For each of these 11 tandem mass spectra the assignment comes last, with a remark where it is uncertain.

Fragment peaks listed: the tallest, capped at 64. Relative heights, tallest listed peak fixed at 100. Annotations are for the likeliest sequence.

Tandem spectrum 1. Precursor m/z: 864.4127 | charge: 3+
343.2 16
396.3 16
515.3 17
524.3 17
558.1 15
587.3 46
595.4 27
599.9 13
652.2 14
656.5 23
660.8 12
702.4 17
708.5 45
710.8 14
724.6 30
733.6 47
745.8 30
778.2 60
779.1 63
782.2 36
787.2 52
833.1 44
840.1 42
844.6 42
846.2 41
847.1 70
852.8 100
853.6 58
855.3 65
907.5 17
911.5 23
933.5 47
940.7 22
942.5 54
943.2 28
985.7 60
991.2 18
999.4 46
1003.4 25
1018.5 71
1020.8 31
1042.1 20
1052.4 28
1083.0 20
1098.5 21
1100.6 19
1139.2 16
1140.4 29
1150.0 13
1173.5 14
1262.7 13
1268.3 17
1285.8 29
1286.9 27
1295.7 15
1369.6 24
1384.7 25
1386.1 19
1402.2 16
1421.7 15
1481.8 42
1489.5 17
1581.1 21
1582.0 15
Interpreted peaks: y5 at 595.4, y12-H2O^2 at 656.5, y6 at 708.5, b12^2 at 710.8, y14^2 at 787.2, b16-H2O^2 at 933.5, b16^2 at 942.5, y8 at 985.7, b17^2 at 999.4, b8 at 1018.5, b10 at 1262.7
Shortlist:
1) [Carbamyl]-SFDFIHLDPFGTSVNYLDSAFR (30%)

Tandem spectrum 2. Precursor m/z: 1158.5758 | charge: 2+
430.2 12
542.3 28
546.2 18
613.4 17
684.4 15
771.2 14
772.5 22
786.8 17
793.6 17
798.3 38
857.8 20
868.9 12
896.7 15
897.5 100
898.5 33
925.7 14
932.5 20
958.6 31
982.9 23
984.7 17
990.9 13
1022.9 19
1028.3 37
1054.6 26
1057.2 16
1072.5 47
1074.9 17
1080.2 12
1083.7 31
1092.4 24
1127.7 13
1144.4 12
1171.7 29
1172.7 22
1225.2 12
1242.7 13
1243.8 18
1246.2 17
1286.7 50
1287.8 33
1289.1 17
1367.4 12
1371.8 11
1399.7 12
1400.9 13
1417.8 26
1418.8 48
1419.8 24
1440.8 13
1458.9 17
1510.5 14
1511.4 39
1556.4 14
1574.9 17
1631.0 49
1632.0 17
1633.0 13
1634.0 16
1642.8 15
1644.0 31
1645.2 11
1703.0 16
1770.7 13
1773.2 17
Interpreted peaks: b4 at 546.2, y7-NH3 at 897.5, y18^2 at 1028.3, y9-H2O at 1054.6, y9 at 1072.5, y19-H2O^2 at 1083.7, y12-H2O at 1399.7, y12 at 1417.8
Shortlist:
1) MERELPAAEESASSGWRRPR isolated at M+1 (40%)

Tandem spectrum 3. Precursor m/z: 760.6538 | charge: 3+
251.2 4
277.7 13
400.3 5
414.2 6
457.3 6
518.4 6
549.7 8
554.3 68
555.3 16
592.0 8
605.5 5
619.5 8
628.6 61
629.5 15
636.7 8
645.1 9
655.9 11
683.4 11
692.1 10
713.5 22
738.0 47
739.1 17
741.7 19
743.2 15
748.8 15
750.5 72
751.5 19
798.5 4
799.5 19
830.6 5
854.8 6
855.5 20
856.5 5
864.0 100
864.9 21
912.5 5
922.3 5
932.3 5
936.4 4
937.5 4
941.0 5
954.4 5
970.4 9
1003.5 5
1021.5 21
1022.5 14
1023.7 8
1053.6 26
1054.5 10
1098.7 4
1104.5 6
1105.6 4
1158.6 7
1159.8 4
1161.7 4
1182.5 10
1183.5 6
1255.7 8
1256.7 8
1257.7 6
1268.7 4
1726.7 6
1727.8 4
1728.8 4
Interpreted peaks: y5^2 at 277.7, y3 at 400.3, y10^2 at 549.7, y5 at 554.3, y5 M+1 at 555.3, b9^2 at 592.0, y11-H2O^2 at 605.5, b10^2 at 655.9, y6 at 683.4, y18-H2O^3 at 692.1, b11^2 at 713.5, b12^2 at 741.7, y7 at 798.5, b13^2 at 799.5, b14-H2O^2 at 854.8, y8 at 855.5, y8 M+1 at 856.5, b14^2 at 864.0, b15^2 at 912.5, b7-H2O at 936.4, b16^2 at 941.0, b7 at 954.4, y9 at 970.4, b8 or b18^2 at 1053.6, y10 at 1098.7, b9 at 1182.5, b9 M+1 at 1183.5, b14 at 1726.7, b14 M+1 at 1727.8
Shortlist:
1) [Carbamidomethyl]-MREDYDSVEQDGDEPGPQR (35%)
2) MREDYD[Carbamidomethyl]SVEQDGDEPGPQR (10%)
3) MRED[Carbamidomethyl]YDSVEQDGDEPGPQR (10%)
4) MRE[Carbamidomethyl]DYDSVEQDGDEPGPQR (10%)

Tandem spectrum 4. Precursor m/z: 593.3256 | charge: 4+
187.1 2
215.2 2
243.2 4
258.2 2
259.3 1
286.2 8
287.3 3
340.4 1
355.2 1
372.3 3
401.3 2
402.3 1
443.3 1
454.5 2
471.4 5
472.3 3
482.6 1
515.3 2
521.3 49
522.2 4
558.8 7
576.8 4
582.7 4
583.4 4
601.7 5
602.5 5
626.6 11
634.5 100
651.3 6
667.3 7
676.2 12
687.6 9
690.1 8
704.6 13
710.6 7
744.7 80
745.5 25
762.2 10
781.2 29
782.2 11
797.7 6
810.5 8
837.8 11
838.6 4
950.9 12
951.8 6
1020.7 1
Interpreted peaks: b2 at 243.2, y2-NH3 at 258.2, b3 at 372.3, b4 at 471.4, y13^3 at 521.3, y14^3 at 558.8, y9^2 at 576.8, y10^2 at 626.6, y16^3 at 634.5, y11^2 at 676.2, y13^2 at 781.2, b7 at 810.5, y14^2 at 837.8, y16^2 at 950.9
Shortlist:
1) IEEVPELPLVVEDKVE[Carbamidomethyl]GYKK (20%)
2) IEEVPELPLVVE[Carbamidomethyl]DKVEGYKK (15%)
3) IEEVPELPLVVEDK[Carbamidomethyl]VEGYKK (15%)
4) IEEVPELPLVVEDKVEGYK[Carbamidomethyl]K (10%)

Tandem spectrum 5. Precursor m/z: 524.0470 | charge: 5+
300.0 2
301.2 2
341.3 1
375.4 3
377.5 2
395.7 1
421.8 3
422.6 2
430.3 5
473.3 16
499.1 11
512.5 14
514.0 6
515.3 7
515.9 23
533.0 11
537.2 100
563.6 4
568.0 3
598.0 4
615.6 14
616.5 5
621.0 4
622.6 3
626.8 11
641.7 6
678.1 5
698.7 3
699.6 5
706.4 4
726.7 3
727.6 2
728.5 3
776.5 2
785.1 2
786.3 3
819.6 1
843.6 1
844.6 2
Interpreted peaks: y3 at 375.4, b4 at 473.3, y8^2 at 499.1, b8-H2O^2 at 515.9, y15^3 at 615.6, y10^2 at 621.0, y11^2 at 678.1
Shortlist:
1) [Carbamyl]-ADKDYHFKVDNDENEHQLSLR (70%)
2) ADKDYHFK[Carbamyl]VDNDENEHQLSLR (10%)
3) ADK[Carbamyl]DYHFKVDNDENEHQLSLR (10%)

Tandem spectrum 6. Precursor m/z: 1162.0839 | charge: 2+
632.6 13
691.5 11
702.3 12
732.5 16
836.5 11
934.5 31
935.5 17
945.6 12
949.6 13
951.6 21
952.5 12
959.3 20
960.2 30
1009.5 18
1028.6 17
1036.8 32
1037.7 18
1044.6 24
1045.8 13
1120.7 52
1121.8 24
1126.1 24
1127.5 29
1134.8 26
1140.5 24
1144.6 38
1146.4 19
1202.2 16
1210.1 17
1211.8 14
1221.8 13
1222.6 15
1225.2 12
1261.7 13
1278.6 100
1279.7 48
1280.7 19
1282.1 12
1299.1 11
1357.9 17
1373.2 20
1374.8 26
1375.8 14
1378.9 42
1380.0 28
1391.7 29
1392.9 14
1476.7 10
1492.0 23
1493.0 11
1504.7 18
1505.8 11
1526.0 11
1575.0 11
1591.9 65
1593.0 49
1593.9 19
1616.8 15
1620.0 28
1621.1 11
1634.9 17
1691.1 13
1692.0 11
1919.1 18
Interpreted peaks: y8 or b7 at 732.5, y10 at 934.5, y10 M+1 at 935.5, y19^2 at 959.3, b10-NH3 at 1028.6, y11 at 1120.7, y11 M+1 at 1121.8, y13 at 1278.6, y13 M+1 at 1279.7, y14 at 1391.7, y14 M+1 at 1392.9, y15 at 1504.7, y15 M+1 at 1505.8, y16 at 1591.9, y16 M+1 at 1593.0
Shortlist:
1) FSGN[Deamidated]LLVSLLGTWSDTSSGGPAR (65%)

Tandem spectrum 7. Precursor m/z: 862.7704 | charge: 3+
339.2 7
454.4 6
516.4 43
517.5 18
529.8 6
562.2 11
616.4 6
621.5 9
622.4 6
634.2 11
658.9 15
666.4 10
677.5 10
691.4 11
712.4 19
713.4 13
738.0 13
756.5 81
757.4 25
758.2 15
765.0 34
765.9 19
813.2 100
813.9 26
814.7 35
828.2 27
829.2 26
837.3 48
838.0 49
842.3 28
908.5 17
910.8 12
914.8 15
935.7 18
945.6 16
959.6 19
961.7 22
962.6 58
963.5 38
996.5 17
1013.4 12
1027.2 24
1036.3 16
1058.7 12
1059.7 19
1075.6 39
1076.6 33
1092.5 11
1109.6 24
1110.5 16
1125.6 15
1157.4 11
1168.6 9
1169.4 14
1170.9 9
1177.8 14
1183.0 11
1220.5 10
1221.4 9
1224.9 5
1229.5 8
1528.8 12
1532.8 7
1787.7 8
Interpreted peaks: y4 at 516.4, y4 M+1 at 517.5, y9^2 at 529.8, y6 at 712.4, y13^2 at 756.5, b13^2 at 765.0, y14^2 at 813.2, b14^2 at 814.7, y8 at 959.6, b8 at 962.6, b8 M+1 at 963.5, b18-H2O^2 at 1027.2, b18^2 at 1036.3, y9 at 1058.7, b9 at 1075.6, b9 M+1 at 1076.6, b13 at 1528.8
Shortlist:
1) [Carbamidomethyl]-FSLDEEAILPDQIVC[Carbamidomethyl]SPVPMLR (20%)
2) FSLDEE[Carbamidomethyl]AILPDQIVC[Carbamidomethyl]SPVPMLR (5%)
3) FSLDE[Carbamidomethyl]EAILPDQIVC[Carbamidomethyl]SPVPMLR (5%)

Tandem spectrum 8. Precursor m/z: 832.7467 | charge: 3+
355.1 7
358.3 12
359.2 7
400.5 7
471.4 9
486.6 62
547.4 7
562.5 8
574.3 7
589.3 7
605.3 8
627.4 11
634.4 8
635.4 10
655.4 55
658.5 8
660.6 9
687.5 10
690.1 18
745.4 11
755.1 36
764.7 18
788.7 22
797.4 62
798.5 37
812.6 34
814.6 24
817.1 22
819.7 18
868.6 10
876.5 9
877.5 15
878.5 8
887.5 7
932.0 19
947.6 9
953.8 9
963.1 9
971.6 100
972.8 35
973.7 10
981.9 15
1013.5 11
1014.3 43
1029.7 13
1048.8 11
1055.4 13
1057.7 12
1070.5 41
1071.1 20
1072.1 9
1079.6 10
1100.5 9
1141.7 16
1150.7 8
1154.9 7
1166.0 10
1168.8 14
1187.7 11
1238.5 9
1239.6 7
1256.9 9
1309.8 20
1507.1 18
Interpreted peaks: b3 at 358.3, b4 at 471.4, y8^2 at 486.6, b5 at 634.4, b11^2 at 655.4, y5 at 658.5, b12-H2O^2 at 690.1, b6-H2O at 745.4, b7 at 876.5, y16^2 at 932.0, b8 at 947.6, y8 at 971.6, y8 M+1 at 972.8, y17^2 at 1013.5, b18^2 at 1048.8, b9-H2O at 1057.7, y18^2 at 1070.5, y9 at 1100.5, y10 at 1187.7, b10 at 1238.5, b10 M+1 at 1239.6, b11 at 1309.8
Shortlist:
1) [Carbamyl]-TNVLYELAQYASEPSEQELLR (85%)
Bond coverage: 11 of 20
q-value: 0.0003
Organism: Homo sapiens

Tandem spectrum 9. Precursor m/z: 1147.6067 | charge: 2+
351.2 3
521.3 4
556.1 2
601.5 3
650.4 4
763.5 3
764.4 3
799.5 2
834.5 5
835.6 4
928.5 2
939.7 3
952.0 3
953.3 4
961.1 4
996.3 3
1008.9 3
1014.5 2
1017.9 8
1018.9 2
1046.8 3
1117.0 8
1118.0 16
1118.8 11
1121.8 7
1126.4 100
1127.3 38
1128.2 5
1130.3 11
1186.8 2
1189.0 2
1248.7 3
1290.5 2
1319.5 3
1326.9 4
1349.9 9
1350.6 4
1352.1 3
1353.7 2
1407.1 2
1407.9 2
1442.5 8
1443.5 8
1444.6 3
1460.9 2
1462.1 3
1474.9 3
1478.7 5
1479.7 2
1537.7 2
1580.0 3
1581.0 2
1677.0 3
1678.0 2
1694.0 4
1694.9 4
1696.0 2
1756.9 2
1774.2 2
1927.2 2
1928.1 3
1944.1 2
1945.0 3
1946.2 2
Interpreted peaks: y3 at 351.2, y5 at 521.3, b6 at 601.5, y6 at 650.4, y7 at 763.5, b8-NH3 at 799.5, y8 at 834.5, b9-NH3 at 928.5, y18^2 at 961.1, y11 at 1248.7, y12 at 1349.9, b13-H2O at 1442.5, b13-H2O M+1 at 1443.5, y13 at 1478.7, y13 M+1 at 1479.7, y14 at 1580.0, y14 M+1 at 1581.0, y15-NH3 at 1677.0, y15-NH3 M+1 at 1678.0, y15 at 1694.0, y15 M+1 at 1694.9, b16-NH3 at 1756.9, b18-NH3 at 1927.2, b18-NH3 M+1 at 1928.1, b18 at 1944.1
Shortlist:
1) LFIGGLNTETNEK[Carbamyl]ALEAVFGK (90%)
Bond coverage: 11 of 20
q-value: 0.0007

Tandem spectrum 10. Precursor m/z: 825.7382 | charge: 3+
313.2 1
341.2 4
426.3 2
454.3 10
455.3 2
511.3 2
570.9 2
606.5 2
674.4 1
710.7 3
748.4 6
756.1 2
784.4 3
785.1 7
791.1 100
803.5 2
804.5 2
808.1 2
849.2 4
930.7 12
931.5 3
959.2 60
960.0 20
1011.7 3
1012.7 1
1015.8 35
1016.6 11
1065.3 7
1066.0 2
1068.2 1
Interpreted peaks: b4 at 341.2, a5 at 426.3, b5 at 454.3, b5 M+1 at 455.3, b6 at 511.3, b7 at 674.4, b8 at 803.5, b8 M+1 at 804.5, y17^2 at 1011.7
Shortlist:
1) GALVLGYEGWLAGYQM[Carbamidomethyl]NFETAK (20%)
2) GALVLGYEGWLAGYQMNFE[Carbamidomethyl]TAK (15%)

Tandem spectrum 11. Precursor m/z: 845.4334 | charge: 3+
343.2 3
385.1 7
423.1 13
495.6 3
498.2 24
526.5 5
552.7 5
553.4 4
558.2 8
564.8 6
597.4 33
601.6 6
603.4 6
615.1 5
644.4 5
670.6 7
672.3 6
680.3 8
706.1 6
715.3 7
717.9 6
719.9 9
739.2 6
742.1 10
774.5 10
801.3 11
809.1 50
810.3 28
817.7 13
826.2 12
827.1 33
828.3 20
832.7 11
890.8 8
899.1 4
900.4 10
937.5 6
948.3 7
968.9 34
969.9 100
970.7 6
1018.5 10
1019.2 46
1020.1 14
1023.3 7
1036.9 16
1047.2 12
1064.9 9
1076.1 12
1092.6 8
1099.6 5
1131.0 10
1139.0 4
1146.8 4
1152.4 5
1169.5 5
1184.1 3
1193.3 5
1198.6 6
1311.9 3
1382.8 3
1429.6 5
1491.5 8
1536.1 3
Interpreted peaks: b3 at 343.2, b4-NH3 at 423.1, y3 at 498.2, y10^2 at 552.7, y4 at 597.4, b11^2 at 615.1, b6 at 644.4, b13^2 at 715.3, b19^2 at 968.9, b20^2 at 1018.5, y18^2 at 1019.2, y9 or y19^2 at 1047.2, b13 at 1429.6
Shortlist:
1) KDVPGFLQQSQNSGPGQPAVWHR isolated at M+1 (35%)

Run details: The study's record names Homo sapiens and Mus musculus. The digestion used trypsin. Fragments were measured at unit resolution, so match them within 0.5 m/z.